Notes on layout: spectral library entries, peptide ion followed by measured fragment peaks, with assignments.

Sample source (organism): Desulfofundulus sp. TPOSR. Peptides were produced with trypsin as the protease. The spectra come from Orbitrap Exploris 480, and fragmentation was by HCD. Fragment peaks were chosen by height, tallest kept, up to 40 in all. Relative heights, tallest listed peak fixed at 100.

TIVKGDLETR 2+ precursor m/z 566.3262
• 101.072 → 5.04;
• 110.072 → 8.38;
• 129.103 → 67.84;
• 129.115 → 5.25 (R immonium);
• 136.077 → 6.21;
• 175.120 → 10.60 (y1);
• 187.145 → 67.97 (a2);
• 215.114 → 4.82;
• 215.140 → 66.37 (b2);
• 215.165 → 4.80;
• 228.172 → 13.30 (internal-VK);
• 267.111 → 9.68;
• 276.168 → 22.17 (y2);
• 279.136 → 40.45;
• 305.657 → 12.90;
• 314.210 → 6.03 (b3);
• 348.202 → 7.91;
• 362.199 → 7.39;
• 398.186 → 4.64;
• 401.214 → 6.06 (y7-17(2+));
• 407.190 → 6.02;
• 409.724 → 29.87 (y7(2+));
• 426.722 → 7.78;
• 453.188 → 13.63;
• 459.259 → 49.16 (y8(2+));
• 515.801 → 8.91 (y9(2+));
• 518.295 → 16.52 (y4);
• 548.804 → 4.20;
• 557.310 → 8.82;
• 633.327 → 9.79 (y5);
• 690.344 → 100.00 (y6);
• 723.393 → 5.52;
• 818.440 → 73.01 (y7);
• 824.448 → 8.73;
• 852.439 → 29.49;
• 856.491 → 4.46 (b8);
• 900.466 → 4.47;
• 917.509 → 69.56 (y8);
• 926.456 → 4.92;
• 932.532 → 5.48
Chance of being right: 99%

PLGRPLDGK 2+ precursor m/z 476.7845
• 101.071 → 20.20;
• 110.072 → 15.36;
• 120.081 → 42.54;
• 129.103 → 41.86 (y1-18);
• 130.087 → 21.64 (y1-17);
• 147.113 → 27.99 (y1);
• 183.150 → 71.61 (a2);
• 186.124 → 9.87 (y2-18);
• 204.135 → 71.66 (y2);
• 211.145 → 15.67 (b2);
• 221.129 → 88.65;
• 244.094 → 10.13;
• 248.161 → 20.07;
• 424.268 → 10.50 (b4);
• 467.780 → 18.30 (precursor-18(2+));
• 490.290 → 7.84;
• 514.739 → 9.35;
• 527.782 → 12.75;
• 539.295 → 7.65;
• 563.223 → 8.12;
• 582.806 → 22.31;
• 583.298 → 34.25;
• 591.814 → 7.44;
• 594.312 → 8.36;
• 603.373 → 12.15;
• 614.325 → 8.47;
• 652.380 → 10.99;
• 691.321 → 12.89;
• 724.412 → 11.68 (y7-18);
• 725.403 → 9.70 (y7-17);
• 740.434 → 16.44;
• 742.423 → 95.79 (y7);
• 749.433 → 100.00 (b7);
• 805.347 → 16.07;
• 806.456 → 15.59 (b8);
• 811.470 → 12.03;
• 824.466 → 14.50;
• 837.497 → 10.91 (y8-18);
• 855.507 → 79.90 (y8);
• 918.435 → 9.11
Chance of being right: 99%

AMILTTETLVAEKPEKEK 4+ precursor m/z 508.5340
• 102.055 → 23.36 (E immonium);
• 104.054 → 12.60 (M immonium);
• 120.082 → 11.44;
• 127.087 → 60.45;
• 129.103 → 66.41 (y1-18);
• 143.118 → 12.33 (internal-VA-28);
• 147.114 → 15.67 (y1);
• 171.114 → 10.20 (internal-VA);
• 175.091 → 55.13 (a2);
• 187.145 → 23.97 (internal-LT-28);
• 199.181 → 34.77 (internal-IL-28);
• 203.085 → 40.45 (b2);
• 215.141 → 20.18 (internal-LT);
• 217.138 → 9.83;
• 227.104 → 14.67 (internal-PE);
• 227.177 → 14.93 (internal-IL);
• 240.136 → 14.62;
• 316.171 → 25.76 (b3);
• 344.182 → 18.54 (internal-ETL);
• 451.761 → 19.17;
• 479.764 → 61.08 (y8(2+));
• 499.276 → 17.30;
• 529.300 → 100.00 (y9(2+));
• 585.847 → 23.43 (y10(2+));
• 612.339 → 10.44 (y5-18);
• 630.348 → 55.22 (y5);
• 636.364 → 25.81 (y11(2+));
• 672.296 → 24.18;
• 691.881 → 10.11 (y12-18(2+));
• 700.886 → 13.15 (y12(2+));
• 742.414 → 13.90 (y13-18(2+));
• 751.414 → 25.22 (y13(2+));
• 758.449 → 21.15 (y6);
• 792.929 → 10.90 (y14-18(2+));
• 801.936 → 27.00 (y14(2+));
• 803.458 → 10.14;
• 858.478 → 10.28 (y15(2+));
• 887.491 → 19.84 (y7);
• 958.524 → 39.04 (y8);
• 1057.597 → 19.76 (y9)
Chance of being right: 99%

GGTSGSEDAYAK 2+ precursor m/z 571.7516
• 110.072 → 44.20;
• 129.103 → 42.01 (y1-18);
• 147.114 → 30.96 (y1);
• 159.078 → 15.54;
• 170.094 → 19.34;
• 187.073 → 22.31;
• 209.105 → 17.22;
• 213.089 → 14.15;
• 216.100 → 18.82 (b3);
• 218.152 → 24.12 (y2);
• 240.100 → 19.92;
• 257.127 → 13.12;
• 285.123 → 17.30 (b4-18);
• 344.709 → 14.04;
• 381.220 → 16.56 (y3);
• 386.707 → 13.41;
• 414.245 → 24.04;
• 442.255 → 36.39;
• 442.761 → 76.26;
• 450.751 → 46.96;
• 496.726 → 17.60;
• 505.730 → 18.31 (y10-18(2+));
• 507.742 → 13.03;
• 553.747 → 21.11;
• 562.761 → 25.71 (precursor-18(2+));
• 563.277 → 25.39;
• 567.284 → 14.15 (y5);
• 688.423 → 13.02;
• 696.327 → 19.33 (y6);
• 772.408 → 16.35;
• 783.352 → 33.33 (y7);
• 784.372 → 12.95;
• 786.465 → 14.62;
• 787.470 → 21.69;
• 840.377 → 100.00 (y8);
• 884.517 → 27.50;
• 911.498 → 14.50;
• 927.411 → 59.08 (y9);
• 933.356 → 14.50;
• 1013.536 → 14.29
Chance of being right: 90%